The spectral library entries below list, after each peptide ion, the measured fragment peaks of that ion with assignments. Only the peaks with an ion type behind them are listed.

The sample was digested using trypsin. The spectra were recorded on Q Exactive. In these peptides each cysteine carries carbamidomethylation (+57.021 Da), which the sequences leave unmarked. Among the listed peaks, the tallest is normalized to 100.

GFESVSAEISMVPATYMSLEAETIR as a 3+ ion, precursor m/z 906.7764
102.055 15 E immonium
104.054 21 M immonium
120.081 40 F immonium
136.076 29 Y immonium
141.102 20 int PA-CO
159.077 6 int SA
169.097 24 int PA
173.128 3 int IS-CO
175.119 28 y1
177.103 37 a2
183.077 2 int AE-H2O
187.109 3 int SV
187.144 3 int TI-CO
201.087 8 int AE
201.124 6 int IS
205.097 23 b2
215.140 3 int TI
219.080 7 int SM
243.135 2 int EI
252.135 31 int PAT-H2O
270.146 22 int PAT
271.175 3 y2-NH3
277.118 3 int FE
288.119 12 int SAE
288.203 9 y2
334.141 6 b3
389.250 14 y3
401.201 5 int SAEI
403.162 11 b4-H2O
415.200 5 int SMVP
433.210 7 int PATY
502.231 7 b5-H2O
518.295 10 y4
589.335 32 y5
718.372 50 y6
831.449 16 y7
918.491 74 y8
1049.527 50 y9
1212.590 18 y10
1313.641 28 y11
1384.665 14 y12
1481.729 100 y13
ID confidence: 99%

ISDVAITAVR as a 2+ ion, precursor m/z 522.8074
158.092 12 y1-NH3
173.129 28 a2
175.119 52 y1
183.114 11 b2-H2O
201.123 16 b2
257.161 8 y2-NH3
286.141 9 int DVA
298.140 17 b3-H2O
302.134 17 int SDV
316.149 28 b3
328.197 5 y3-NH3
345.225 7 y3
373.171 16 int SDVA
429.245 4 y4-NH3
446.273 29 y4
559.358 41 y5
630.393 100 y6
729.460 56 y7
844.493 69 y8
913.514 6 y9-H2O
931.524 64 y9
ID confidence: 99%

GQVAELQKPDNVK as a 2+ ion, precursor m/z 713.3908
101.072 6 Q immonium
102.056 2 E immonium
129.102 17 y1-H2O
130.087 9 y1-NH3
143.118 3 int VA-CO
147.113 12 y1
158.093 3 a2
169.061 28 b2-NH3
171.113 9 int VA
173.092 2 int AE-CO
186.088 100 b2
201.087 11 int AE
213.088 2 int PD
215.140 2 int EL-CO
225.124 2 int EL-H2O
242.151 9 int LQ
243.134 1 int EL
246.181 3 y2
257.162 4 a3
268.131 1 b3-NH3
282.145 2 int VAE-H2O
285.156 24 b3
300.156 8 int VAE
314.172 5 int AEL
327.131 15 int PDN
339.166 2 b4-NH3
343.199 1 y3-NH3
353.182 1 int ELQ-H2O
356.194 3 b4
360.226 9 y3
370.246 2 int LQK
371.194 1 int ELQ
406.217 1 y7-NH3^2
426.200 11 int PDNV
455.228 1 int KPDN
467.229 1 b5-H2O
485.233 1 b5
527.290 1 y9-NH3^2
554.295 8 y5-H2O
555.278 4 y5-NH3
571.316 3 y10^2
572.305 64 y5
598.315 1 b6
682.392 2 y6-H2O
683.375 2 y6-NH3
700.399 15 y6
810.448 3 y7-H2O
811.439 11 y7-NH3
828.452 4 y7
923.530 1 y8-H2O
941.545 8 y8
1053.568 1 y9-NH3
1070.578 7 y9
1141.626 17 y10
1240.683 2 y11
ID confidence: 99%

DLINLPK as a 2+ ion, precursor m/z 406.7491
101.108 2 K immonium
129.103 10 y1-H2O
130.087 4 y1-NH3
147.113 12 y1
183.150 1 int LP-CO
200.140 7 int IN-CO
201.124 100 a2
211.108 4 b2-H2O
211.144 1 int LP
226.156 12 y2-H2O
227.139 1 y2-NH3
228.135 27 int IN
229.119 9 b2
244.167 78 y2
325.188 2 int NLP
341.220 4 int LIN
357.251 10 y3
454.266 5 y4-NH3
471.294 11 y4
584.379 13 y5
ID confidence: 98%